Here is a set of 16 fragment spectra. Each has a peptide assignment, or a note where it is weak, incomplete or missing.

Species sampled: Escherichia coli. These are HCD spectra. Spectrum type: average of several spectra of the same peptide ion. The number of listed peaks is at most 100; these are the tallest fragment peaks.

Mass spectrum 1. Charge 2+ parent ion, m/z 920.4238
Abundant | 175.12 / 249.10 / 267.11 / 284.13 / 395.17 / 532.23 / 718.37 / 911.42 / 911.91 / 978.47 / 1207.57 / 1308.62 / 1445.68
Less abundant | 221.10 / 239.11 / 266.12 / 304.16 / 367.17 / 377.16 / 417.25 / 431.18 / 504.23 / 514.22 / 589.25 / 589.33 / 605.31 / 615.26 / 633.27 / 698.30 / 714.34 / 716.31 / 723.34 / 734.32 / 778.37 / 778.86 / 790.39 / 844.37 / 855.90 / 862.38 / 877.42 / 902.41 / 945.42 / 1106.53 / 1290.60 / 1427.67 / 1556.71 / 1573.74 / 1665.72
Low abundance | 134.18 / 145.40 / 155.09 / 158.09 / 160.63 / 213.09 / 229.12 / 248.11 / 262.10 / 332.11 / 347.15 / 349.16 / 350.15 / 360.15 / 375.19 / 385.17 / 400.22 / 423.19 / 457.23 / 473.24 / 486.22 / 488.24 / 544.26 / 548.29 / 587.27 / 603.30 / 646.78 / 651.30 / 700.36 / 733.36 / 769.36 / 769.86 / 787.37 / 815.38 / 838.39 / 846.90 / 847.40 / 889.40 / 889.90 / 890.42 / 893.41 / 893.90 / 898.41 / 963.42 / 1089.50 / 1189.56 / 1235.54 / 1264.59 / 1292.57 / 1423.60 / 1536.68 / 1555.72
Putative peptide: (+42.01)-SHQHTTQTSGQGMLER
Estimated probability: 99%
Lower-ranked matches: none found
Protein's organism: Escherichia coli
Interpreted peaks:
mz,ion
175.12,y1
304.16,y2
417.25,y3
548.29,y4
605.31,y5
733.36,y6
790.39,y7
877.42,y8
978.47,y9
1106.53,y10
1207.57,y11
1308.62,y12
1445.68,y13
723.34,y13^2+
1573.74,y14
787.37,y14^2+
855.90,y15^2+
267.11,b2
395.17,b3
532.23,b4
633.27,b5
734.32,b6
862.38,b7
963.42,b8
1235.54,b11
1292.57,b12
646.78,b12^2+
1423.60,b13
1536.68,b14
1665.72,b15
158.09,y1-NH3
400.22,y3-NH3
1189.56,y11-H2O
1290.60,y12-H2O
1427.67,y13-H2O
714.34,y13-H2O^2+
1555.72,y14-H2O
1556.71,y14-NH3
778.37,y14-H2O^2+
778.86,y14-NH3^2+
846.90,y15-H2O^2+
249.10,b2-H2O
377.16,b3-H2O
514.22,b4-H2O
615.26,b5-H2O
716.31,b6-H2O
844.37,b7-H2O
945.42,b8-H2O
239.11,a2
367.17,a3
504.23,a4
911.42,prec-H2O^2+
911.91,prec-NH3^2+
266.12,HQ internal
847.40,y15-H2O^2+ M+1

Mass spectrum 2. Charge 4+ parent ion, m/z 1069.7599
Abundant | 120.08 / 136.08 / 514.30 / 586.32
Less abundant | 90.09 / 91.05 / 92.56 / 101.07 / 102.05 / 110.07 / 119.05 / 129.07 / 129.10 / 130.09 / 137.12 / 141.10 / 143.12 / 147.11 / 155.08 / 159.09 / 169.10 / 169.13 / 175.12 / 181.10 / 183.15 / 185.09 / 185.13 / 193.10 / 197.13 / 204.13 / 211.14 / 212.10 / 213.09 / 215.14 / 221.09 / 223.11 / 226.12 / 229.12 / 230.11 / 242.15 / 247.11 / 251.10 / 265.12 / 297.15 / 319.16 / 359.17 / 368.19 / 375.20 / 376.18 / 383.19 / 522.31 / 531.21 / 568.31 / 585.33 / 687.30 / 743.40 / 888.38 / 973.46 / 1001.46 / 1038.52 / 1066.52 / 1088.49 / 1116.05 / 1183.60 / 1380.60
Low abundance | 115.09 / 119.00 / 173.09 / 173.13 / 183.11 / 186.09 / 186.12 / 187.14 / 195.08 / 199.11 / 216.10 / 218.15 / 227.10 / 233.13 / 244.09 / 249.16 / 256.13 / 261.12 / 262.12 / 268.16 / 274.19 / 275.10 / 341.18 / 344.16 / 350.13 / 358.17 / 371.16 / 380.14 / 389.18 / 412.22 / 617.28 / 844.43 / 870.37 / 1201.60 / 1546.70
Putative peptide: RSN(+0.98)GDGVGGSISYEYEGFGIVGAYGAADRTNLQEAQPLGNGK
Estimated probability: 90%
Lower-ranked matches: none found
Protein's organism: Escherichia coli
Interpreted peaks:
mz,ion
147.11,y1
204.13,y2
375.20,y4
585.33,y6
359.17,b3
531.21,b5
687.30,b7
344.16,b7^2+
888.38,b10
1001.46,b11
1088.49,b12
1380.60,b14
129.10,y1-H2O
130.09,y1-NH3
186.12,y2-H2O
358.17,y4-NH3
568.31,y6-NH3
870.37,b10-H2O
617.28,b13-H2O^2+
973.46,a11
262.12,GFG internal
268.16,PLG internal
297.15,AQP internal
350.13,YEG internal
380.14,SYE internal
101.07,Q immonium
102.05,E immonium
120.08,F immonium
136.08,Y immonium

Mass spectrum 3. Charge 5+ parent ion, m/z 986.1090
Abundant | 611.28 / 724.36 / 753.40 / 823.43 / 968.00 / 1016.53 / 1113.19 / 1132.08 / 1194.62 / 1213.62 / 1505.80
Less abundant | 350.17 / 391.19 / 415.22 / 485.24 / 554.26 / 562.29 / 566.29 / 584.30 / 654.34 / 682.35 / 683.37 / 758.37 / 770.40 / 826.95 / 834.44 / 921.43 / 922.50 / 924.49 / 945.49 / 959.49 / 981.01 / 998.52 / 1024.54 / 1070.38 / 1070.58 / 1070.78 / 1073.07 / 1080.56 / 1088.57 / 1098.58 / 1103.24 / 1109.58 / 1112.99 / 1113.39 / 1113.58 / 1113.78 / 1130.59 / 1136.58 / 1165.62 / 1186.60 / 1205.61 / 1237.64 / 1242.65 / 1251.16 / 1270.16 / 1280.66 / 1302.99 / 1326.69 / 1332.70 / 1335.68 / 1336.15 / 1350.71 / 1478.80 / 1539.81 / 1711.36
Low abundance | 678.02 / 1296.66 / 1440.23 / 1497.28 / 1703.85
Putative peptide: SDVLFNFNKATLKPEGQAALDQLYSQLSNLDPKDGSVVVLGYTDR
Estimated probability: 99%
Lower-ranked matches: none found
Protein's organism: Escherichia coli
Interpreted peaks:
mz,ion
391.19,y3
554.26,y4
611.28,y5
724.36,y6
922.50,y8
1165.62,y11
1280.66,y12
1505.80,y14
753.40,y14^2+
924.49,y17^2+
968.00,y18^2+
1024.54,y19^2+
1088.57,y20^2+
1132.08,y21^2+
1213.62,y22^2+
1270.16,y23^2+
415.22,b4
562.29,b5
1136.58,b10
1350.71,b12
1478.80,b13
945.49,b17^2+
981.01,b18^2+
654.34,b18^3+
1016.53,b19^2+
678.02,b19^3+
1073.07,b20^2+
1130.59,b21^2+
1194.62,b22^2+
1251.16,b23^2+
834.44,b23^3+
1332.70,b24^2+
1440.23,b26^2+
1711.36,b31^2+
1335.68,b37^3+
959.49,y18-NH3^2+
1242.65,b23-NH3^2+
485.24,PKDGS internal
584.30,PKDGSV internal

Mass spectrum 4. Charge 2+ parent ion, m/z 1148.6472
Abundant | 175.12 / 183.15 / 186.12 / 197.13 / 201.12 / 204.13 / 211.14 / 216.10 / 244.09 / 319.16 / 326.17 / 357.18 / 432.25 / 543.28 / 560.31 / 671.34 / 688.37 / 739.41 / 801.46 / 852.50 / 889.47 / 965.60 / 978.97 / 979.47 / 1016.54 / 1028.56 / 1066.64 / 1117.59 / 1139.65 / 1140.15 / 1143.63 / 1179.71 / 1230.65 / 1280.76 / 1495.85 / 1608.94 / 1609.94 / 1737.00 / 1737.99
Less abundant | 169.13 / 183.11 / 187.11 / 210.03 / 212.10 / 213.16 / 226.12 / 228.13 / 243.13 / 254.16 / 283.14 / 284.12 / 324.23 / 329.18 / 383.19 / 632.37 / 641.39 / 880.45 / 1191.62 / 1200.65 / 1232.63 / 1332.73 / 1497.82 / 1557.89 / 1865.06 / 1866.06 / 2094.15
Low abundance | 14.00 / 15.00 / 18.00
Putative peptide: RPAVLSDLLTITSQLQQLN(+0.98)GK
Estimated probability: 99%
Lower-ranked matches: none found
Protein's organism: Escherichia coli
Interpreted peaks:
mz,ion
204.13,y2
319.16,y3
432.25,y4
560.31,y5
688.37,y6
801.46,y7
1016.54,y9
1117.59,y10
1557.89,y14
254.16,b2
739.41,b7
852.50,b8
965.60,b9
1066.64,b10
1179.71,b11
1280.76,b12
1495.85,b14
1608.94,b15
1737.00,b16
1865.06,b17
186.12,y2-H2O
187.11,y2-NH3
543.28,y5-NH3
671.34,y6-NH3
632.37,b12-NH3^2+
1139.65,prec-H2O^2+
1140.15,prec-NH3^2+
183.11,LS-H2O internal
201.12,LS internal
213.16,VL internal
216.10,SQ internal
329.18,SQL internal
357.18,QLN(+0.98) internal
1609.94,b15 M+1
1737.99,b16 M+1
1866.06,b17 M+1

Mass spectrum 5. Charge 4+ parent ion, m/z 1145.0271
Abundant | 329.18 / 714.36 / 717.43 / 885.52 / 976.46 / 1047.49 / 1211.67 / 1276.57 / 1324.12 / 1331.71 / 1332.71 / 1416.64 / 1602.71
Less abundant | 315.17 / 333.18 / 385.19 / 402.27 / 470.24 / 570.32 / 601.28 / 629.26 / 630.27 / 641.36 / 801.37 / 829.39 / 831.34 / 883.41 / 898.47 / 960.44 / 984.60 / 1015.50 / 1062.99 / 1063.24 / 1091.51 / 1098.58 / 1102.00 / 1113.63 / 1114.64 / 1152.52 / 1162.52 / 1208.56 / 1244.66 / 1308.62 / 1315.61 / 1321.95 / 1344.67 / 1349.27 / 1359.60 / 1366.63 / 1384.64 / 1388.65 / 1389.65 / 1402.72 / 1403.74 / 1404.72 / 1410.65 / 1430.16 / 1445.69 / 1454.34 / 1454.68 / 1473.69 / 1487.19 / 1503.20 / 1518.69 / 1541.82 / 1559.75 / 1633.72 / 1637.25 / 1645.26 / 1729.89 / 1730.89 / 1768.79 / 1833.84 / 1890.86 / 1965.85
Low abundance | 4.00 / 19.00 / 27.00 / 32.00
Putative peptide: SQ(+0.98)LPGMVEDAMKGDIDLEPFVTHTMSLDEINDAFDLMHEGK
Estimated probability: 98%
Lower-ranked matches: none found
Protein's organism: Escherichia coli
Interpreted peaks:
mz,ion
333.18,y3
470.24,y4
601.28,y5
829.39,y7
976.46,y8
1047.49,y9
1162.52,y10
1276.57,y11
1389.65,y12
1518.69,y13
1633.72,y14
1833.84,y16
1102.00,y19^2+
1152.52,y20^2+
1324.12,y23^2+
1388.65,y24^2+
1645.26,y29^2+
1416.64,y38^3+
1454.34,y39^3+
315.17,y3-H2O
630.27,y11-NH3^2+
1315.61,y23-NH3^2+
385.19,PGMV internal
629.26,PGMVED internal
1454.68,y39^3+ M+1

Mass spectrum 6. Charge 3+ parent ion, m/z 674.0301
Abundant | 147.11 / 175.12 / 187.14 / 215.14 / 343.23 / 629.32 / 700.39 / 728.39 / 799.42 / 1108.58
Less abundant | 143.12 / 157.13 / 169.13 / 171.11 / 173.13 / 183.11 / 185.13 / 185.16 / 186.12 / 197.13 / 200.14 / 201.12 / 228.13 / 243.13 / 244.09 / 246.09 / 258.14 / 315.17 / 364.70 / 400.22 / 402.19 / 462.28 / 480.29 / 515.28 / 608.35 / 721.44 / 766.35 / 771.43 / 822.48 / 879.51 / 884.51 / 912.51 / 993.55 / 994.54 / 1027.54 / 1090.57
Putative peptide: RNMINVALN(+0.98)NGTLQHPVK
Estimated probability: 60%
Lower-ranked matches: RNMINVALNN(+0.98)GTLQHPVK (40%)
Protein's organism: Escherichia coli
Interpreted peaks for the first candidate:
mz,ion
147.11,y1
343.23,y3
480.29,y4
608.35,y5
721.44,y6
822.48,y7
879.51,y8
993.55,y9
1108.58,y10
402.19,b3
515.28,b4
258.14,b4^2+
629.32,b5
315.17,b5^2+
728.39,b6
364.70,b6^2+
799.42,b7
400.22,b7^2+
912.51,b8
1027.54,b9
462.28,y4-H2O
1090.57,y10-H2O
700.39,a6
771.43,a7
884.51,a8
143.12,VA-CO internal
157.13,AL-CO internal
169.13,PV-CO internal
171.11,VA internal
185.13,AL internal
187.14,TL-CO internal
197.13,PV internal
200.14,IN-CO internal
215.14,TL internal
228.13,IN internal
246.09,NM internal

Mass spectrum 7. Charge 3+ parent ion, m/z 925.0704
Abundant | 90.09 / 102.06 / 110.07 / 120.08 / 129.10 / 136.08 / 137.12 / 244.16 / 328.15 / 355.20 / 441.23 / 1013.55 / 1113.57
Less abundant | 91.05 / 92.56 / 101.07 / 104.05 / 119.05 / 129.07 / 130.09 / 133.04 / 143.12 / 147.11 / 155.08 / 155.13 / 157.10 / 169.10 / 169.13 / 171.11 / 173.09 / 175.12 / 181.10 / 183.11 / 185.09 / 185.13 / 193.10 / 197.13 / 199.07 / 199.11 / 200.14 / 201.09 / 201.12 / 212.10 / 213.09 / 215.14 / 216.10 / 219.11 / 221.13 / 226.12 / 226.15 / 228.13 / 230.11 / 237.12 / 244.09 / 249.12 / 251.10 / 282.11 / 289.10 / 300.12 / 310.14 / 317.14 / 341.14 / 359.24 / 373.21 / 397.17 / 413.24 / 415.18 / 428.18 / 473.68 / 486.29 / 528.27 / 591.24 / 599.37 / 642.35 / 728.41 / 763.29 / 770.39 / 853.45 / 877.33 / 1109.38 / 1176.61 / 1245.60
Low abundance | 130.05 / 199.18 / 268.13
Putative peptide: SPDQYGDNCEVC(+57.02)GATYSPTELIEPK
Estimated probability: 99%
Lower-ranked matches: none found
Protein's organism: Escherichia coli
Interpreted peaks:
mz,ion
147.11,y1
244.16,y2
373.21,y3
486.29,y4
599.37,y5
728.41,y6
1013.55,y9
1176.61,y10
185.09,b2
300.12,b3
428.18,b4
591.24,b5
763.29,b7
877.33,b8
1109.38,b10
129.10,y1-H2O
130.09,y1-NH3
226.15,y2-H2O
355.20,y3-H2O
282.11,b3-H2O
157.10,a2
212.10,GAT-H2O internal
230.11,GAT internal
289.10,C(+57.02)GA internal
310.14,PTE-H2O internal
328.15,PTE internal
341.14,PDQ internal
415.18,SPTE internal
441.23,PTEL internal
101.07,Q immonium
102.06,E immonium
133.04,C(cam) immonium
136.08,Y immonium

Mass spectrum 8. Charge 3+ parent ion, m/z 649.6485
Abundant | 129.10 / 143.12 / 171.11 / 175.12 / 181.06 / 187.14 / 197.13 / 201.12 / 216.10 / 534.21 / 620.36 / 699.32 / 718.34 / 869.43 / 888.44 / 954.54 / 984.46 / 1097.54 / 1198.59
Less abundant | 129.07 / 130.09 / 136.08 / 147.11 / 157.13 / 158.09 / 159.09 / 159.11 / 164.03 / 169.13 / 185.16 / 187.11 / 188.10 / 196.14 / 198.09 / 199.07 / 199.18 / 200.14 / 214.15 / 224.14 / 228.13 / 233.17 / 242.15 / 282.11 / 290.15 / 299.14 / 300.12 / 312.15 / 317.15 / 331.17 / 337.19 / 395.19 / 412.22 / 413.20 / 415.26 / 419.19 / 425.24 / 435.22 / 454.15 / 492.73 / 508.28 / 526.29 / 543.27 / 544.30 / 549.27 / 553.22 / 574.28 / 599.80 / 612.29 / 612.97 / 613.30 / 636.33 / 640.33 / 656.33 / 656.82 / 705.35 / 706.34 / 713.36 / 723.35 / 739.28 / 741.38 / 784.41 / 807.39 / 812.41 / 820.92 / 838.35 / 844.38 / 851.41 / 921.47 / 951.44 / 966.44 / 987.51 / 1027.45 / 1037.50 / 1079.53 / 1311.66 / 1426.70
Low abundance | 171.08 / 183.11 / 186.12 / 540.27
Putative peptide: SQTIDLTLDGLSCGHC(+57.02)VK
Estimated probability: 90%
Lower-ranked matches: none found
Protein's organism: Escherichia coli
Interpreted peaks:
mz,ion
147.11,y1
543.27,y4
216.10,b2
317.15,b3
987.51,b9
129.10,y1-H2O
130.09,y1-NH3
807.39,y15-NH3^2+
921.47,y17-H2O^2+
198.09,b2-H2O
199.07,b2-NH3
299.14,b3-H2O
300.12,b3-NH3
412.22,b4-H2O
413.20,b4-NH3
640.33,b6-H2O
741.38,b7-H2O
188.10,a2

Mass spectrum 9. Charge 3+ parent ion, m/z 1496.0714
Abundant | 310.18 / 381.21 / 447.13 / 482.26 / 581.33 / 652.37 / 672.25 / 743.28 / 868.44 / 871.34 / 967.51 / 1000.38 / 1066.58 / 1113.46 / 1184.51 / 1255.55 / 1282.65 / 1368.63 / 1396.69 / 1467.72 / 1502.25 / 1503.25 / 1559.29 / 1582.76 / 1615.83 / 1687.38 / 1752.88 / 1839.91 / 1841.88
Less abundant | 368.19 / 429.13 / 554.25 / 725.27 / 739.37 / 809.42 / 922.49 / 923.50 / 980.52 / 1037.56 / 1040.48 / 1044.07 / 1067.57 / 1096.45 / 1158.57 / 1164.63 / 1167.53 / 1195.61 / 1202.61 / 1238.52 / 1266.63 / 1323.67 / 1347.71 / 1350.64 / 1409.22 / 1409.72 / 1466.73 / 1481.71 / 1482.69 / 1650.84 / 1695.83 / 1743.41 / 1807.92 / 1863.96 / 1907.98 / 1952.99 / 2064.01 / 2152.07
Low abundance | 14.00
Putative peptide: SEDDPQAQELAALIADKGPQ(+0.98)AALAEISGLDANSEVVSEAVTAYK
Estimated probability: 99%
Lower-ranked matches: none found
Interpreted peaks:
mz,ion
310.18,y2
381.21,y3
482.26,y4
581.33,y5
652.37,y6
868.44,y8
967.51,y9
1066.58,y10
1195.61,y11
1282.65,y12
1396.69,y13
1467.72,y14
1582.76,y15
1695.83,y16
1752.88,y17
1839.91,y18
1952.99,y19
1503.25,y30^2+
1687.38,y34^2+
1907.98,y38^2+
447.13,b4
672.25,b6
743.28,b7
871.34,b8
1000.38,b9
1113.46,b10
1184.51,b11
1255.55,b12
1368.63,b13
1481.71,b14
2064.01,y20-H2O
1863.96,y37-NH3^2+
429.13,b4-H2O
725.27,b7-H2O
1096.45,b10-NH3
1238.52,b12-NH3
1158.57,b23-H2O^2+
554.25,PQAQE internal
1067.57,y10 M+1
1482.69,b14 M+1

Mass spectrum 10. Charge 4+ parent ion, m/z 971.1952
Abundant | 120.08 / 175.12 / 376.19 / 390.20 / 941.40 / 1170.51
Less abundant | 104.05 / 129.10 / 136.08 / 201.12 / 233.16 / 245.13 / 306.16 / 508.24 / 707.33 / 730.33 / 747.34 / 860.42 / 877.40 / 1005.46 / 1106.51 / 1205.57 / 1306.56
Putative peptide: SGM(+15.99)N(+0.98)PFLLDSEDVFIDLLTDSGTGAVTQSM(+15.99)QAAMMR
Estimated probability: 60%
Lower-ranked matches: none found
Interpreted peaks:
mz,ion
175.12,y1
306.16,y2
508.24,y4
707.33,y6
941.40,y8
1170.51,y10
877.40,b8
1005.46,y9-CH4SO
1106.51,y10-CH4SO
1205.57,y11-CH4SO
201.12,VT internal
245.13,PF internal
376.19,FID internal
104.05,M immonium
120.08,F immonium

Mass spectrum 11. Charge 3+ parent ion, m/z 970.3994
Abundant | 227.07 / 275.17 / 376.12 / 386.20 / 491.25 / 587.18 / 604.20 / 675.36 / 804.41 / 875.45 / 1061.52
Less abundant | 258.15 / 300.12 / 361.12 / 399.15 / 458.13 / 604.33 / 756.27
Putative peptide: (+42.01)-SDMNNPADDNNGAM(+15.99)DDLWAEALSEQK
Estimated probability: 90%
Lower-ranked matches: none found
Protein's organism: Escherichia coli
Interpreted peaks:
mz,ion
275.17,y2
491.25,y4
604.33,y5
675.36,y6
804.41,y7
875.45,y8
1061.52,y9
376.12,b3
604.20,b5
258.15,y2-NH3
386.20,y3-H2O
227.07,b2-H2O
587.18,b5-NH3
361.12,DMN internal
399.15,PADD internal

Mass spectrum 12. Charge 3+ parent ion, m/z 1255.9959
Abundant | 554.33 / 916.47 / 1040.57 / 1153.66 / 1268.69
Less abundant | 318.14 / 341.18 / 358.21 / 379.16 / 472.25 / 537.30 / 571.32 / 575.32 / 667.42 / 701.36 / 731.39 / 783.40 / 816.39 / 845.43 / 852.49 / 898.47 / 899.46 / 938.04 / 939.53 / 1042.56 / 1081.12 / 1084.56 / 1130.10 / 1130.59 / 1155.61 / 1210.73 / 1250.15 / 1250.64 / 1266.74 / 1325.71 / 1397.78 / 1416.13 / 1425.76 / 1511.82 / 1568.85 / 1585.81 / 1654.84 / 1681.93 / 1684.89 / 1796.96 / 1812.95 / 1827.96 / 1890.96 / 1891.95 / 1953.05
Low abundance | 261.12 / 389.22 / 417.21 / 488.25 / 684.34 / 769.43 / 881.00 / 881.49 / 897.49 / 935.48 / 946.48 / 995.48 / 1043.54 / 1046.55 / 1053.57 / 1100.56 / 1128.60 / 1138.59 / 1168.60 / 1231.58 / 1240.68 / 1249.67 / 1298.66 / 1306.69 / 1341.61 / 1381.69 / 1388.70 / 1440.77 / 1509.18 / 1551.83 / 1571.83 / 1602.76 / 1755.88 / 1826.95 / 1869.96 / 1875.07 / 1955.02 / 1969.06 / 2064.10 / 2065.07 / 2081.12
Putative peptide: SKTIATENAPAAIGPYVQ(+0.98)GVDLGNMIITSGQIPVNPK
Estimated probability: 75%
Lower-ranked matches: SKTIATENAPAAIGPYVQGVDLGN(+0.98)MIITSGQIPVNPK (25%)
Protein's organism: Escherichia coli
Interpreted peaks for the first candidate:
mz,ion
358.21,y3
554.33,y5
667.42,y6
852.49,y8
939.53,y9
1040.57,y10
1153.66,y11
1266.74,y12
1397.78,y13
1511.82,y14
1568.85,y15
1681.93,y16
1796.96,y17
1953.05,y19
1425.76,y28^2+
731.39,b7
845.43,b8
916.47,b9
1084.56,b11
1268.69,b13
1325.71,b14
1585.81,b16
1684.89,b17
341.18,y3-NH3
537.30,y5-NH3
1551.83,y15-NH3
2064.10,y20-H2O
2065.07,y20-NH3
898.47,b9-H2O
1298.66,b26-NH3^2+
1240.68,a13
261.12,PY internal
318.14,GPY internal
417.21,GPYV internal
472.25,NMII internal
899.46,b9-H2O M+1

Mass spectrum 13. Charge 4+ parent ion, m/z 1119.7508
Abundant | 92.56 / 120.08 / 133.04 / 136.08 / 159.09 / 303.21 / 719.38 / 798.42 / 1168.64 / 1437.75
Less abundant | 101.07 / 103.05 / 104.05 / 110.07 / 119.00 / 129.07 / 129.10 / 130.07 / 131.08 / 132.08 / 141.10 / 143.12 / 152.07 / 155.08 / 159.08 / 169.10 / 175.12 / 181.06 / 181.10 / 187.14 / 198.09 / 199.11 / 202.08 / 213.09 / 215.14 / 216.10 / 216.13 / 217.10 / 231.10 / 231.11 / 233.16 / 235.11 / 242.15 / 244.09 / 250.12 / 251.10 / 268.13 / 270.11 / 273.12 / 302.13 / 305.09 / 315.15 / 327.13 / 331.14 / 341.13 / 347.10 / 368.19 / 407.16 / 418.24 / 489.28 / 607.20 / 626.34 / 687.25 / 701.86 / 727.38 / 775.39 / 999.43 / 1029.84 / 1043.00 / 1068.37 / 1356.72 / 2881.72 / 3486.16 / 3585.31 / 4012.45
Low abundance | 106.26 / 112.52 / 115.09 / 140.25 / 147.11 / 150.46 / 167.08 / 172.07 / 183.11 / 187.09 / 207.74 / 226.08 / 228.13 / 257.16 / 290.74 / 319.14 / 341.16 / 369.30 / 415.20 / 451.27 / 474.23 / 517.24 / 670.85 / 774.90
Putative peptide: RSACPTCGSCSGM(+15.99)FTAN(+0.98)SMNCLTEALGLSQPGN(+0.98)GSLLATHADRK
Estimated probability: 20%
Lower-ranked matches: RSACPTCGSCSGM(+15.99)FTANSMN(+0.98)CLTEALGLSQPGN(+0.98)GSLLATHADRK (20%); RSACPTCGSCSGMFTAN(+0.98)SM(+15.99)NCLTEALGLSQPGN(+0.98)GSLLATHADRK (15%)
Interpreted peaks for the first candidate:
mz,ion
147.11,y1
303.21,y2
418.24,y3
489.28,y4
626.34,y5
727.38,y6
798.42,y7
1168.64,y11
670.85,y13^2+
1437.75,y14
719.38,y14^2+
129.10,y1-H2O
774.90,y15-NH3^2+
242.15,ALG internal
270.11,PGN(+0.98) internal
302.13,TEA internal
327.13,PGN(+0.98)G internal
331.14,NCL internal
101.07,Q immonium
104.05,M immonium
110.07,H immonium
120.08,F immonium

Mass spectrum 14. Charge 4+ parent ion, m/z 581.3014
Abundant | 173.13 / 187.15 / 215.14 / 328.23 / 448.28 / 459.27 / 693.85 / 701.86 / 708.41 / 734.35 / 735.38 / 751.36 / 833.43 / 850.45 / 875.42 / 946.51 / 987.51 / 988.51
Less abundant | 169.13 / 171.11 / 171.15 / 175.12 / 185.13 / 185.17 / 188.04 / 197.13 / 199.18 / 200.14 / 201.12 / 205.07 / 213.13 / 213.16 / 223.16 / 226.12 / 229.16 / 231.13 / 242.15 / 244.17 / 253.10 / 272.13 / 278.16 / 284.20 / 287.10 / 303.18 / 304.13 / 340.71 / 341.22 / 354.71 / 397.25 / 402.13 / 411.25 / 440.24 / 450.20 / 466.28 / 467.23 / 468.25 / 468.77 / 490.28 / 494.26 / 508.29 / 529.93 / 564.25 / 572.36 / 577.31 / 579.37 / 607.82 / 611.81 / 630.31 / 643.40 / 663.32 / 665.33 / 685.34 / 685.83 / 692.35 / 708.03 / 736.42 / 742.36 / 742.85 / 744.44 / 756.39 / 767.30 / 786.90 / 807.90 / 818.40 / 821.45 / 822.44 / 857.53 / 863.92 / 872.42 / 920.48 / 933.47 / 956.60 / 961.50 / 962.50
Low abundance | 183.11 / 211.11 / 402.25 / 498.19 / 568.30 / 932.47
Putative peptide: SLKHIEIN(+0.98)GDNLHDYLGVQR
Estimated probability: 99%
Lower-ranked matches: none found
Protein's organism: Escherichia coli
Interpreted peaks:
mz,ion
175.12,y1
303.18,y2
402.25,y3
459.27,y4
572.36,y5
850.45,y7
987.51,y8
494.26,y8^2+
607.82,y10^2+
665.33,y11^2+
693.85,y12^2+
751.36,y13^2+
807.90,y14^2+
872.42,y15^2+
708.03,y18^3+
201.12,b2
466.28,b4
579.37,b5
708.41,b6
354.71,b6^2+
411.25,b7^2+
468.77,b8^2+
611.81,b11^2+
529.93,b14^3+
932.47,b16^2+
833.43,y7-NH3
685.34,y12-NH3^2+
742.36,y13-H2O^2+
742.85,y13-NH3^2+
863.92,y15-NH3^2+
183.11,b2-H2O
173.13,a2
171.11,LG internal
253.10,HD internal
287.10,GDN internal
402.13,N(+0.98)GDN internal
508.29,KHIE internal
685.83,y12-NH3^2+ M+1
988.51,y8 M+1

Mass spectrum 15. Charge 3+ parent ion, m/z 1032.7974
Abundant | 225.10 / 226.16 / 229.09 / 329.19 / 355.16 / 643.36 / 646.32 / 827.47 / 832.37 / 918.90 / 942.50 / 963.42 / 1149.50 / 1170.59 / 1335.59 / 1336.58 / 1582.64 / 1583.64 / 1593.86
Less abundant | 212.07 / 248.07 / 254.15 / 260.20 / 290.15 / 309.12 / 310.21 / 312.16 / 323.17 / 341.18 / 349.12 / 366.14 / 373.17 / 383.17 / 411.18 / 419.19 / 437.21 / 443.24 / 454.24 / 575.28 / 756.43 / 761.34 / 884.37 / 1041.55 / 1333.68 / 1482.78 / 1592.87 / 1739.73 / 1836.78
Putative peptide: SHWSEQQQN(+0.98)N(+0.98)DN(+0.98)GSPTLEVDALSLNPGR
Estimated probability: 85%
Lower-ranked matches: none found
Interpreted peaks:
mz,ion
329.19,y3
443.24,y4
643.36,y6
756.43,y7
827.47,y8
942.50,y9
1041.55,y10
225.10,b2
411.18,b3
312.16,y3-NH3

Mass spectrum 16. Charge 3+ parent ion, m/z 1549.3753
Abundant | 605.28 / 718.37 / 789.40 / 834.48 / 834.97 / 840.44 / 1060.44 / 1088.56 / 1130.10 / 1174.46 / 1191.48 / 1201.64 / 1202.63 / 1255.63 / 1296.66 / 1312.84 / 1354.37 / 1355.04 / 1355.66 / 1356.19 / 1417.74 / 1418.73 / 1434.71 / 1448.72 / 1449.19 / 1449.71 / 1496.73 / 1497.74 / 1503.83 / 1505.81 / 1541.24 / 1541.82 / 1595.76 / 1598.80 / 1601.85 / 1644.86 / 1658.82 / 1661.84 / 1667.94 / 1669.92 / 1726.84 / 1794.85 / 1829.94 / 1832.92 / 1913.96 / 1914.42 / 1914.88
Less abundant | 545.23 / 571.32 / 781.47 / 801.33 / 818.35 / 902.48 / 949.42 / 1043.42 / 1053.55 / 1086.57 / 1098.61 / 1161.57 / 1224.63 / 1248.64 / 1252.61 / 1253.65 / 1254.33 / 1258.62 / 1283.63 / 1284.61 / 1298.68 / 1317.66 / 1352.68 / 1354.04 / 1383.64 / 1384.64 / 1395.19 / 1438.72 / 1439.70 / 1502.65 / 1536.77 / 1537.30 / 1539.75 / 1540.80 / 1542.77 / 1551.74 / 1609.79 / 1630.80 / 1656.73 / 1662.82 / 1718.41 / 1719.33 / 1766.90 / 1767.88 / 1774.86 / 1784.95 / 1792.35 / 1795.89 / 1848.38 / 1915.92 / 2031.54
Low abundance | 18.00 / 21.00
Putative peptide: SN(+0.98)QN(+0.98)TC(+57.02)IN(+0.98)QMPC(+57.02)VSLGEPVERGDVLADGPSTDLGELALGQNMR
Estimated probability: 85%
Lower-ranked matches: none found
Protein's organism: Escherichia coli
Interpreted peaks:
mz,ion
605.28,y5
718.37,y6
789.40,y7
902.48,y8
1088.56,y10
1201.64,y11
1417.74,y13
1658.82,y16
1086.57,y21^2+
1355.66,y26^2+
1448.72,y28^2+
1726.84,y33^2+
1792.35,y34^2+
1913.96,y36^2+
1298.68,y12-H2O
1248.64,y24-H2O^2+
1439.70,y28-H2O^2+
1496.73,y29-NH3^2+
1539.75,y30-H2O^2+
1656.73,b31-H2O^2+
1202.63,y11 M+1
1418.73,y13 M+1